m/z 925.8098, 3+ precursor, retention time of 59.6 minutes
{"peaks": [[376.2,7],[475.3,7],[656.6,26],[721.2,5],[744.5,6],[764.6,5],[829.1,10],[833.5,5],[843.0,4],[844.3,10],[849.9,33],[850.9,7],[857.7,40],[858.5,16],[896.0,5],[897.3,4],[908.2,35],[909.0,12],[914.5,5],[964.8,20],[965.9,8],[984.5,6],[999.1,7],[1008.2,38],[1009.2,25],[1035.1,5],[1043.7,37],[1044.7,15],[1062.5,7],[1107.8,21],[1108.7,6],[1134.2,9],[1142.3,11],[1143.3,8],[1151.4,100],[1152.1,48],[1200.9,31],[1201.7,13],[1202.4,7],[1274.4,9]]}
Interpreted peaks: b3 376.2, b4 475.3, y12(2+) 656.6, y13(2+) 721.2, b7-NH3 744.5, y14(2+) 764.6, y15(2+) or b16-H2O(2+) 829.1, y24(3+) 849.9, y16(2+) 857.7, y17(2+) 908.2, y18(2+) 964.8, y19-H2O(2+) 999.1, y19(2+) 1008.2, y20(2+) 1043.7, b10 1062.5, y21(2+) 1107.8, y22-H2O(2+) 1142.3, y22(2+) 1151.4, y23(2+) 1200.9, y24(2+) 1274.4
Peptide: DLFVSQASLTGESEPIEKTPNVSAQK (0.99)
Mods: none
Elemental formula: C120H195N31O44
Calculated mass: 2774.3974 Da
Share of listed intensity explained: 68%
Backbone bonds with an ion: 12 of 25
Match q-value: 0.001
Precursor neutral mass: 2774.408 Da

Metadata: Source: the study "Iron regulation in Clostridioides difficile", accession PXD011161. In terms of species, the sample is from Clostridioides difficile 050-P50-2011. Cells lysed by sonication in urea/thiourea/CHAPS buffer, acetone precipitation, SDS-PAGE with lanes cut into 10 slices, in-gel trypsin digestion; nanoLC (self-packed C18, 80 min acetic acid/acetonitrile gradient) on an Orbitrap Elite. Experimental condition: material: cells (cytoplasmic proteome); genotype: wild type; treatment: low iron; dose: 0.2 µM iron; time: exponential growth phase; medium: Clostridium difficile minimal medium (CDMM). Proteins were cut into peptides with trypsin. Tandem mass spectra were obtained on LTQ Orbitrap Elite by means of CID fragmentation. Fragment masses are of low resolution, good to about 0.5 m/z.